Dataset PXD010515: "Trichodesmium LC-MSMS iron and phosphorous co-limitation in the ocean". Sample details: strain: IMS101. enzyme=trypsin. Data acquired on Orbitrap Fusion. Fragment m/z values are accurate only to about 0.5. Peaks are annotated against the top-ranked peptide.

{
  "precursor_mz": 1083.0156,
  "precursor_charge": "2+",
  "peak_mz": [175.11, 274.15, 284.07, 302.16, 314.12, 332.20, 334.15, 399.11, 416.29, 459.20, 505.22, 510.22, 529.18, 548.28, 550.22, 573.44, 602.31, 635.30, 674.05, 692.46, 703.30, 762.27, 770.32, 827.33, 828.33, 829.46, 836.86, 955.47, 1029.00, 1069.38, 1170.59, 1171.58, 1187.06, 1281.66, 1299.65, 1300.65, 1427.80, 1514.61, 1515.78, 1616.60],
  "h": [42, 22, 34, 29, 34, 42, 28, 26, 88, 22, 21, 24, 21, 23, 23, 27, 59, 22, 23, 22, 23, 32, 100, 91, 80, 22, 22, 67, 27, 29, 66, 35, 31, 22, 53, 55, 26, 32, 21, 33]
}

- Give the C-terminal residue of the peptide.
  Arginine, written R.

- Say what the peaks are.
  175.11 y1 +R; 416.29 y3 +LQ; 602.31 y4 +W; 770.32 y6 +PA; 827.33 y7 +G; 955.47 y8 +Q; 1069.38 y9 +N; 1170.59 y10 +T; 1299.65 y11 +E; 1427.80 y12 +Q; 1514.61 y13 +S; 302.16 b3 +ATE; 550.22 b5 +TF; 1281.66 y11-18; 284.07 b3-18; 274.15 a3; 1171.58 y10+i; 1515.78 y13+i

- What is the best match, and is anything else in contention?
  ATETFTSQETNQGPAWLQR
Confidence: 0.99

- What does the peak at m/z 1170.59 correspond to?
  For m/z 1170.59, the assignment is y10: the last 10 residues (TNQGPAWLQR), charge 1+.

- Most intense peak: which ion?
  m/z 770.32 is y6: the last 6 residues (PAWLQR), charge 1+.

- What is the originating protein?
  Uncharacterized protein (Tery_3354, Q10Z68), residues 78 to 96.